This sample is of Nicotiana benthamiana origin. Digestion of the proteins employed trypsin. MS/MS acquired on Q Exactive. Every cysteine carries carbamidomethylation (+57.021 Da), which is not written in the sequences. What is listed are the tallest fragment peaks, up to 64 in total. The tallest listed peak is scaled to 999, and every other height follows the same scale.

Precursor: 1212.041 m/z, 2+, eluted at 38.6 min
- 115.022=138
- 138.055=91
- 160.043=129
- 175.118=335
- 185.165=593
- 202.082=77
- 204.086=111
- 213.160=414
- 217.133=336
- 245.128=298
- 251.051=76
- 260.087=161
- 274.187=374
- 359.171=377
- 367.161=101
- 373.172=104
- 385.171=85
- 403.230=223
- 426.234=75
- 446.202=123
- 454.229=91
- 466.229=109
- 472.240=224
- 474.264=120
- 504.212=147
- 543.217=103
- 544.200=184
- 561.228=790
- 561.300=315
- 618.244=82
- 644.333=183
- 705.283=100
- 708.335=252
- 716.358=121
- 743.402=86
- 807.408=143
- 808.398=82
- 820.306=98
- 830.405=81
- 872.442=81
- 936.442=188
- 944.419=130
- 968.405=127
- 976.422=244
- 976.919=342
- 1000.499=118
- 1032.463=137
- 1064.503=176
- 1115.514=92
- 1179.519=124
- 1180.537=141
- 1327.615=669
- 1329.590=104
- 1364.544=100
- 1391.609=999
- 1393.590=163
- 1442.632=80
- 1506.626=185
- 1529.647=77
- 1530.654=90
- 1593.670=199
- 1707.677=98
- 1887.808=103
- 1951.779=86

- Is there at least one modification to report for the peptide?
  Yes: oxidation on M17.

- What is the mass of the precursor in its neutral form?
  2422.067 Da, found by subtracting 1.00728 from the m/z and multiplying the difference by 2.

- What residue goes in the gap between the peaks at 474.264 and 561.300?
  The residue matching the gap of 87.036 is serine (S), residue mass 87.032.

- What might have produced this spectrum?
    VISGDPFNSDPDDQEVM[Oxidation]SAEVR | confident

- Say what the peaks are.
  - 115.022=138 none
- 138.055=91 none
- 160.043=129 none
- 175.118=335 y1
- 185.165=593 a2
- 202.082=77 internal NS
- 204.086=111 none
- 213.160=414 b2
- 217.133=336 internal PF-CO
- 245.128=298 internal PF
- 251.051=76 none
- 260.087=161 internal SGD
- 274.187=374 y2
- 359.171=377 internal PFN
- 367.161=101 none
- 373.172=104 internal ISGD
- 385.171=85 none
- 403.230=223 y3
- 426.234=75 none
- 446.202=123 internal PFNS
- 454.229=91 b5-H2O
- 466.229=109 none
- 472.240=224 b5
- 474.264=120 y4
- 504.212=147 internal QEVM[Oxidation]
- 543.217=103 none
- 544.200=184 none
- 561.228=790 internal PFNSD
- 561.300=315 y5
- 618.244=82 none
- 644.333=183 y6-CH4SO
- 705.283=100 none
- 708.335=252 y6
- 716.358=121 b7
- 743.402=86 y7-CH4SO
- 807.408=143 y7
- 808.398=82 none
- 820.306=98 none
- 830.405=81 b8
- 872.442=81 y8-CH4SO
- 936.442=188 y8
- 944.419=130 y17-CH4SO++
- 968.405=127 none
- 976.422=244 y17++
- 976.919=342 y17++ iso1
- 1000.499=118 y9-CH4SO
- 1032.463=137 b10
- 1064.503=176 y9
- 1115.514=92 none
- 1179.519=124 y10
- 1180.537=141 none
- 1327.615=669 y12-CH4SO
- 1329.590=104 none
- 1364.544=100 none
- 1391.609=999 y12
- 1393.590=163 none
- 1442.632=80 y13-CH4SO
- 1506.626=185 y13
- 1529.647=77 none
- 1530.654=90 none
- 1593.670=199 y14
- 1707.677=98 none
- 1887.808=103 none
- 1951.779=86 none